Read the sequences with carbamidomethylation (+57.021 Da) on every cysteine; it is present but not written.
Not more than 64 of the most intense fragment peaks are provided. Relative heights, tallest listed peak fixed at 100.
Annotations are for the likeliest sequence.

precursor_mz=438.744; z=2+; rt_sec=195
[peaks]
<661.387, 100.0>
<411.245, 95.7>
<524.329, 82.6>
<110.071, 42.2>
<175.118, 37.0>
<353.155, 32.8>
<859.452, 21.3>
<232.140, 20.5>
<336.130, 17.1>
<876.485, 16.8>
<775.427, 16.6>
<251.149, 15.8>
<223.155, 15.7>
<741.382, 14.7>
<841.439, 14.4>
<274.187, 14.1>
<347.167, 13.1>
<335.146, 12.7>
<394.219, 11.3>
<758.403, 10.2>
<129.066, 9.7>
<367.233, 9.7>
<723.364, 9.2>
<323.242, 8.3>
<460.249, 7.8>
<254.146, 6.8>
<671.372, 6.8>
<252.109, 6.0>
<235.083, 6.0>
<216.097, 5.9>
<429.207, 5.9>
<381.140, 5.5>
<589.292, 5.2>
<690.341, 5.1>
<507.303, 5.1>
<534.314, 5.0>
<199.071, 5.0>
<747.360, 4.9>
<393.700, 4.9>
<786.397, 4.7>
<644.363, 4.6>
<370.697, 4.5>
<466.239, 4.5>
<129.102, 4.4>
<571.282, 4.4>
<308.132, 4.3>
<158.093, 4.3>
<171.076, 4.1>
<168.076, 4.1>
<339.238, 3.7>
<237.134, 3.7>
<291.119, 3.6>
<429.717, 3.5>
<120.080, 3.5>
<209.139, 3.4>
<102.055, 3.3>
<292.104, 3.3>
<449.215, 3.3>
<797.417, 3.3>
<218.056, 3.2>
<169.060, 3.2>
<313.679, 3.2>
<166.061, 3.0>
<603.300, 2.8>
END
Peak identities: 175.118 (y1), 274.187 (y2), 524.329 (y4), 661.387 (y5), 216.097 (b2), 353.155 (b3), 603.300 (b5), 158.093 (y1-NH3), 507.303 (y4-NH3), 644.363 (y5-NH3), 199.071 (b2-NH3), 335.146 (b3-H2O), 336.130 (b3-NH3), 223.155 (internal HL-CO), 251.149 (internal HL), 110.071 (imm. H)
Suggested sequence: QSHHLVR
Confidence: unlikely, 30%
Also possible: none close
Measured neutral mass: 875.473 Da

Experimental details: Proteins were digested with trypsin. The data come from Orbitrap Fusion Lumos.